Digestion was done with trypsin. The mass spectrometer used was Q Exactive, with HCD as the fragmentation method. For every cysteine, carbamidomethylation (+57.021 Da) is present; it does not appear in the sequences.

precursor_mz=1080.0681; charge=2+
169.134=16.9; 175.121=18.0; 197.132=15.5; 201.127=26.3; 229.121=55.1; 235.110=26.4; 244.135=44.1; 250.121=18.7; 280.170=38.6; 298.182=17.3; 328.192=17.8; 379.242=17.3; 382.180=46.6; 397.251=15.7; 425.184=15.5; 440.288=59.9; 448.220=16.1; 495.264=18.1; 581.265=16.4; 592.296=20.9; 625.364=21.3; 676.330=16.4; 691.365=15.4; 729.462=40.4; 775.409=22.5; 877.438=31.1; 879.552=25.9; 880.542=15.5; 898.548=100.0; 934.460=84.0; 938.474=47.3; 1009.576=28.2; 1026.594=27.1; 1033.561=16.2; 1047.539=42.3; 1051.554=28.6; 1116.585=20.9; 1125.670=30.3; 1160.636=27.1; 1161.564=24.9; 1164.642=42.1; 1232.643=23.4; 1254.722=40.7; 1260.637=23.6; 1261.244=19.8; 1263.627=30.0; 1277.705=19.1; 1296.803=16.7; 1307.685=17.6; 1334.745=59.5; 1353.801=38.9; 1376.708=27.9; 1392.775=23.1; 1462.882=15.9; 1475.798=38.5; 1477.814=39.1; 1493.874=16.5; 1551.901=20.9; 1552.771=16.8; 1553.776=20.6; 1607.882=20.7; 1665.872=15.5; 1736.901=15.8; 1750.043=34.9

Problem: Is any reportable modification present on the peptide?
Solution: Modifications to report: none.

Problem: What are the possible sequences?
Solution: AYFILDEFLLGGEVQETSK (prob. 99%)

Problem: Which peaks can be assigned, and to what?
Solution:
b2 235.110
b3 382.180
b4 495.264
y5 592.296
y6 691.365
y8 877.438
y9 934.460
y10 1047.539
y11 1160.636
y12 1307.685